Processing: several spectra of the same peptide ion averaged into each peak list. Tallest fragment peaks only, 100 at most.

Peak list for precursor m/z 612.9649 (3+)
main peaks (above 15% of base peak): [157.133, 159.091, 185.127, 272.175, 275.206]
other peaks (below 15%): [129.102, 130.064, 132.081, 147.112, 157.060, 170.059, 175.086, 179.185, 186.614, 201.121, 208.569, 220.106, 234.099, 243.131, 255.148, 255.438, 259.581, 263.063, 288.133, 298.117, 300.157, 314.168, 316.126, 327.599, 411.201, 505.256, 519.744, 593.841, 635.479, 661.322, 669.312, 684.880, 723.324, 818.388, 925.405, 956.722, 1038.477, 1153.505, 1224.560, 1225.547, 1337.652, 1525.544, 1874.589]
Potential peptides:
1. ALEWLADIW[Oxidation]W[Oxidation]DDK[Oxidation]K (99%)
Modifications: oxidation on W9, oxidation on W10 and oxidation on K13
Formula: C86H121N19O26
Calculated monoisotopic mass: 1835.8730 Da
Explained intensity: 59%
Identified fragments: 129.102 -> y1-H2O; 147.112 -> y1; 157.133 -> a2; 159.091 -> immonium W; 185.127 -> b2; 243.131 -> internal LE; 288.133 -> internal EW-CO; 298.117 -> internal EW-H2O; 300.157 -> internal LAD; 314.168 -> b3; 316.126 -> internal EW; 519.744 -> y7^2+; 669.312 -> y10^2+; 723.324 -> y5; 925.405 -> y6; 1038.477 -> y7; 1153.505 -> y8; 1224.560 -> y9; 1225.547 -> y9 isotope

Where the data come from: Fragmentation by HCD.